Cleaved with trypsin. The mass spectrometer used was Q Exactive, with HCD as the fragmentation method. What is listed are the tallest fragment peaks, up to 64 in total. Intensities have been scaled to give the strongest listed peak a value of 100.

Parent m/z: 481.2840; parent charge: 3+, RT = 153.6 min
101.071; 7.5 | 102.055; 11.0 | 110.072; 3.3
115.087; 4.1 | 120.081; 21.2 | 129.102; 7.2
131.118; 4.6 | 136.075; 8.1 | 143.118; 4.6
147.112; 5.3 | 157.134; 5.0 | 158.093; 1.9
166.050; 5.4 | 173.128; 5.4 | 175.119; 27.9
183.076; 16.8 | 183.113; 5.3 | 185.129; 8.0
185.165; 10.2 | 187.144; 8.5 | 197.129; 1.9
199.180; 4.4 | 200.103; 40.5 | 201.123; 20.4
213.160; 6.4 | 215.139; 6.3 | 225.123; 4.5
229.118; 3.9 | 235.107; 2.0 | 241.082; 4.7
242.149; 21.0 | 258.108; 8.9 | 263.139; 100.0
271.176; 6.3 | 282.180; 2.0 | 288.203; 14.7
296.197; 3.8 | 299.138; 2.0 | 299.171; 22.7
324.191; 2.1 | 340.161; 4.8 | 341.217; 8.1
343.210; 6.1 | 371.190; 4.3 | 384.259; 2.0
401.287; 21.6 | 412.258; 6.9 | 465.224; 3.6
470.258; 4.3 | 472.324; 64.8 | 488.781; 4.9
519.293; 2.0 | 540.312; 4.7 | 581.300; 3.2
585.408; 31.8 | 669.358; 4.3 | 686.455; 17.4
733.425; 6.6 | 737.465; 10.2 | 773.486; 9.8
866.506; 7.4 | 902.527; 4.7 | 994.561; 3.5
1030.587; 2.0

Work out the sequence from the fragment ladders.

With a charge of 3+, the precursor at m/z 481.2840 amounts to 1440.830 Da as a neutral molecule.

y-ion series, C-terminus onward, starting at 19.018 (water plus a proton):
y1 175.119: +156.101 = R
y2 288.203: +113.084 = L/I
y3 401.287: +113.084 = L/I
y4 472.324: +71.037 = A
y5 585.408: +113.084 = L/I
y6 686.455: +101.047 = T
y7 773.486: +87.031 = S
y8 902.527: +129.041 = E
y9 1030.587: +128.060 = Q
MH+ - last y ion: 411.25 = a stretch that the mass alone does not identify

b ions, from the N-terminus, starting at a proton (1.007):
b2 200.103: +199.096 = a gap that fits A + Q (order open)
b3 299.171: +99.068 = V
b4 412.258: +113.087 = L/I
b5 540.312: +128.054 = Q
b6 669.358: +129.046 = E

Putting the steps together: [199.096 Da]VLQESTLALLR. This is not a full sequence. Mass does not tell L from I, so L stands for either.

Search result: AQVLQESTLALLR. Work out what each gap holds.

199.096: AQ, 199.096 by calculation
Its calculated mass is 1440.830 Da, and the precursor gives 1440.830.

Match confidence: 99%
Peak annotations: 101.07 (Imm-Q); 102.06 (Imm-E); 157.13 (int. LA-CO); 158.09 (y1-NH3); 175.12 (y1); 183.08 (b2-NH3); 185.13 (int. LA); 185.17 (int. VL-CO); 187.14 (int. TL-CO); 197.13 (int. TL-H2O); 200.10 (b2); 213.16 (int. VL); 215.14 (int. TL); 242.15 (int. LQ); 258.11 (int. QE); 271.18 (a3); 288.20 (y2); 299.17 (b3); 341.22 (int. QVL); 371.19 (int. LQE); 384.26 (y3-NH3); 401.29 (y3); 412.26 (b4); 470.26 (int. VLQE); 472.32 (y4); 540.31 (b5); 585.41 (y5); 669.36 (b6); 686.46 (y6); 773.49 (y7); 902.53 (y8); 1030.59 (y9)